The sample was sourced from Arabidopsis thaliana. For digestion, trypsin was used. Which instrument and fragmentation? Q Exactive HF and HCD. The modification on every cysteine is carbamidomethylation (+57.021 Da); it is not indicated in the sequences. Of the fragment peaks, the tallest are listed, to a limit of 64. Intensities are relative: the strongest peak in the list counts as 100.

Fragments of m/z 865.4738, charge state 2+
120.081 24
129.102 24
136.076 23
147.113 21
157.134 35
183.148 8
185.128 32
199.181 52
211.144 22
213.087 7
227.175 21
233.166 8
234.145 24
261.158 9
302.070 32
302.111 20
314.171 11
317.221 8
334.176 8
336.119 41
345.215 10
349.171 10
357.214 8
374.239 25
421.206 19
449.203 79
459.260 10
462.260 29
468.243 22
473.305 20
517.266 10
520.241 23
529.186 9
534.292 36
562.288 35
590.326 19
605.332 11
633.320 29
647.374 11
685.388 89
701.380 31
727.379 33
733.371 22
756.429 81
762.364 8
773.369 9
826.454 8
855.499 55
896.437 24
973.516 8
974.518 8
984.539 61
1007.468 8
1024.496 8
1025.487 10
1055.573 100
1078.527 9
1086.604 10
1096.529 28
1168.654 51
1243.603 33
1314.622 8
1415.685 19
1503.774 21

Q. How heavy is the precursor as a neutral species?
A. 1728.933 Da, i.e. (m/z − 1.00728) × 2.

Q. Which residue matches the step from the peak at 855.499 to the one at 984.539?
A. It works out to 129.040, which fits glutamate (E) (residue mass 129.043).

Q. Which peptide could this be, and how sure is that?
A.
- LIDGYLAEVAPDVNLK	very strong, 99%

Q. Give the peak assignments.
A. 147.113 y1, 374.239 y3, 473.305 y4, 685.388 y6, 756.429 y7, 855.499 y8, 984.539 y9, 1055.573 y10, 1168.654 y11, 1503.774 y14, 227.175 b2, 562.288 b5, 974.518 b9, 129.102 y1-H2O, 357.214 y3-NH3, 199.181 a2, 534.292 a5, 213.087 internal-PD, 334.176 internal-GYL, 336.119 internal-DGY, 449.203 internal-IDGY, 136.076 Y immonium
Looks chimeric with: ALETAFAQYGDVIDSK/2 at m/z 864.43, with 185.128 b2, 234.145 y2, 314.171 b3, 349.171 y3, 633.320 b6, 733.371 y7, 896.437 y8, 1024.496 y9